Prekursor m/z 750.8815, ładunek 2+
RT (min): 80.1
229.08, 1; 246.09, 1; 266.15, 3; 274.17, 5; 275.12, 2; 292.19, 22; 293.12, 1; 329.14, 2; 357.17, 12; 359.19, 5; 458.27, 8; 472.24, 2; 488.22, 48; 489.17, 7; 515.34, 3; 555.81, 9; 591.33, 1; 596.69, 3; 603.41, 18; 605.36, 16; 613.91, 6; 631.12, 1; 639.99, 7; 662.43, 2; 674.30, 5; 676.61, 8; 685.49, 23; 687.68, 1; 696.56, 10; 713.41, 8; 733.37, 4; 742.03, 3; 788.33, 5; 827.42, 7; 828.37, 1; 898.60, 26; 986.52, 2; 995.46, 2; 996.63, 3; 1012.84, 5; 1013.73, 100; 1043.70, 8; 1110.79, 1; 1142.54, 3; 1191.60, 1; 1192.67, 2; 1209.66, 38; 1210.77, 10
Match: [+229.1629]-EVGPTNADPVC[+57.0215]L
Est. probability: 0.99
Chemical formula: C61[13C]4H106N15[15N]O22S
Monoisotopic mass: 1499.7493 Da
Precursor error: -0.6 ppm
Cleavages seen: 8 of 11
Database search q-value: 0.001
Protein match: Ceruloplasmin (CP, P00450)
Position in protein: 524-535
Organism: Homo sapiens
Measured neutral mass: 1499.748 Da
Peptide ends: one end was not made by the enzyme
Order not fixed by the main ion series: P4-T5, P9-V10, C11-L12
Peak assignments: y2-H2O at 274.17 | y2 at 292.19 | b1 at 359.19 | b2 at 458.27 | y4 at 488.22 | y4 isotope at 489.17 | b3 at 515.34 | y5 at 603.41 | y6 at 674.30 | a5 at 685.49 | b5 at 713.41 | parent-H2O²⁺ at 742.03 | y7 at 788.33 | b6 at 827.42 | b6 isotope at 828.37 | b7 at 898.60 | b8-H2O at 995.46 | b8-NH3 at 996.63 | y11 at 1142.54 | b10-H2O at 1191.60 | b10-NH3 at 1192.67 | b10 at 1209.66 | b10 isotope at 1210.77

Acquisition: The material is from Homo sapiens. Sample details: material: bronchoalveolar lavage fluid supernatant; mixed groups: active TB pretreatment and end of treatment in one TMT set; extract: albumin and IgG depleted, C18 StageTip fractionated peptides; fraction: fraction 2. Protein digestion was performed with trypsin. Spectra were recorded on Orbitrap Fusion Lumos using CID fragmentation. Fragments were measured at unit resolution, so match them within 0.5 m/z.